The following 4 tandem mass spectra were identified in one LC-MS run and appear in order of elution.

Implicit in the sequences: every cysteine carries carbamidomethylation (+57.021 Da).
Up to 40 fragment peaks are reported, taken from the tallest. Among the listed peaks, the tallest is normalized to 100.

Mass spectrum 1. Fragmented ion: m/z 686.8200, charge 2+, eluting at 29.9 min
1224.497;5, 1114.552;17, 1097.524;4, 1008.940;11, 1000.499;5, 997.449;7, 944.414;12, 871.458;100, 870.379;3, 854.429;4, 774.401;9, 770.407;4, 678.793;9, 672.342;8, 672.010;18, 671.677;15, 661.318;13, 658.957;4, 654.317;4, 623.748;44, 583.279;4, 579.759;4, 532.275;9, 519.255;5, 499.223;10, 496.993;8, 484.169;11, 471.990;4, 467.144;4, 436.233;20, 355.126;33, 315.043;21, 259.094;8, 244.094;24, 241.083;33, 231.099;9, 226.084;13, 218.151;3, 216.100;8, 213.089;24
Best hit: (+42.01)-SENEPIENEAAK
How sure: near certain, 99%
PTMs: acetylation on the N-terminus
Protein match: Succinate--CoA ligase [GDP-forming] subunit beta, mitochondrial (SUCLG2, Q96I99)
Fragment assignments: y8 (871.46) | b3-H2O (355.13) | b2-H2O (241.08) | int(EN) (244.09) | y8(2+) (436.23) | y10 (1114.55) | y6 (661.32) | int(EN-H2O) (226.08) | b4-H2O (484.17) | y5 (532.28) | a2 (231.10) | y7 (774.40) | int(EN-CO) (216.10) | b2 (259.09) | y9 (1000.50) | y8-NH3 (854.43) | int(PIENEA) (654.32) | y10-NH3 (1097.52) | int(PIENE) (583.28) | y2 (218.15)

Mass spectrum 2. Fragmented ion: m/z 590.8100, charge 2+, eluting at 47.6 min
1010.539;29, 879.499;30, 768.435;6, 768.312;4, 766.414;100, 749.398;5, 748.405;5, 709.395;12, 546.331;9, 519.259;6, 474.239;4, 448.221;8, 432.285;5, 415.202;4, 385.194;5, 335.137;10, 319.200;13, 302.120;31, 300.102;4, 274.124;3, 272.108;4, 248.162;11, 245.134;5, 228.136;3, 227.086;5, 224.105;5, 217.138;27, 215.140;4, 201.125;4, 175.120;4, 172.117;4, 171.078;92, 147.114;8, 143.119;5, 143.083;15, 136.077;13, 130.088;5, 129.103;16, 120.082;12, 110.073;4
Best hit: (+42.01)-QMIGYNLATK
How sure: near certain, 99%
PTMs: acetylation on the N-terminus
Protein match: Succinate--CoA ligase [GDP-forming] subunit beta, mitochondrial (SUCLG2, Q96I99)
Fragment assignments: y7 (766.41) | b1 (171.08) | b2 (302.12) | y8 (879.50) | y9 (1010.54) | int(MI-CO) (217.14) | y1-H2O (129.10) | a1 (143.08) | y3 (319.20) | Imm-Y (136.08) | y6 (709.40) | y2 (248.16) | int(GYN) (335.14) | y5 (546.33) | y1 (147.11) | int(IGYN) (448.22) | y7-H2O (748.41) | int(MI) (245.13) | y4 (432.29) | y1-NH3 (130.09) | b3 (415.20) | int(NL) (228.14) | a2 (274.12)

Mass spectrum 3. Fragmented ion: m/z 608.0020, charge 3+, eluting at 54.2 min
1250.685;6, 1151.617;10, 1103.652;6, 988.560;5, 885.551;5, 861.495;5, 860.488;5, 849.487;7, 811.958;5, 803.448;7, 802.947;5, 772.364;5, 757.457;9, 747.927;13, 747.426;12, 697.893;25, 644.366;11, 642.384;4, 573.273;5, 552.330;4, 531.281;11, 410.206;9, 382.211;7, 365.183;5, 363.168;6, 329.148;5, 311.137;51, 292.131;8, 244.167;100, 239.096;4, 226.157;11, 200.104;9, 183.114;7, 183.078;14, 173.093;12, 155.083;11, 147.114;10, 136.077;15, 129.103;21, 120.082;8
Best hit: EAQVYQAFKLLTADPK
How sure: near certain, 99%
PTMs: none
Protein match: Succinate--CoA ligase [GDP-forming] subunit beta, mitochondrial (SUCLG2, Q96I99)
Fragment assignments: y2 (244.17) | b3-H2O (311.14) | y12(2+) (697.89) | y1-H2O (129.10) | Imm-Y (136.08) | b2-H2O (183.08) | y13(2+) M+1 (747.93) | a2 (173.09) | y13(2+) (747.43) | y2-H2O (226.16) | y5 (531.28) | y6 (644.37) | y1 (147.11) | b4-H2O (410.21) | y7 (757.46) | int(AQ) (200.10) | Imm-F (120.08) | int(YQ) (292.13) | y14-NH3(2+) M+1 (803.45) | y10 (1103.65) | int(YQA) (363.17) | b5-H2O (573.27) | b3 (329.15) | b7-H2O (772.36) | y8 (885.55) | y14-NH3(2+) (802.95) | y10(2+) (552.33)

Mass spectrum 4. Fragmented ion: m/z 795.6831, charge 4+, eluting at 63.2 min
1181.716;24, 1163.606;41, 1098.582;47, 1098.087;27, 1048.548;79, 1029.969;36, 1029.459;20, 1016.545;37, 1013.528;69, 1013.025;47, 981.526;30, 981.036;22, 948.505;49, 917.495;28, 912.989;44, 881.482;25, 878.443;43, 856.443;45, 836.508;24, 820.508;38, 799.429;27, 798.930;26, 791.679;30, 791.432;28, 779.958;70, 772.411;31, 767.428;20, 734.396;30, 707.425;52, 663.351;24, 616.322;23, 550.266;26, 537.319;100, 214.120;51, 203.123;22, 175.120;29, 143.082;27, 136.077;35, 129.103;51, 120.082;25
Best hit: EGVKVNKVMVAEALDISRETYLAILM(+15.99)DR
How sure: very likely, 90%
PTMs: oxidation on M26
Protein match: Succinate--CoA ligase [GDP-forming] subunit beta, mitochondrial (SUCLG2, Q96I99)
Fragment assignments: y18(2+) (1048.55) | y17(2+) M+1 (1013.53) | y16(2+) (948.51) | y17(2+) (1013.03) | y19(2+) M+1 (1098.58) | y14(2+) (856.44) | y15(2+) (912.99) | y20(2+) (1163.61) | y18-CH4SO(2+) (1016.55) | Imm-Y (136.08) | y6 (734.40) | precursor-NH3(4+) M+1 (791.68) | y1 (175.12) | precursor-NH3(4+) (791.43) | y13(2+) M+1 (799.43) | y19(2+) (1098.09) | y4 (550.27) | y13(2+) (798.93) | y5 (663.35) | b8-H2O (836.51)

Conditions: Sample species: Homo sapiens. Digestion of the proteins employed trypsin. Fragmentation mode: HCD.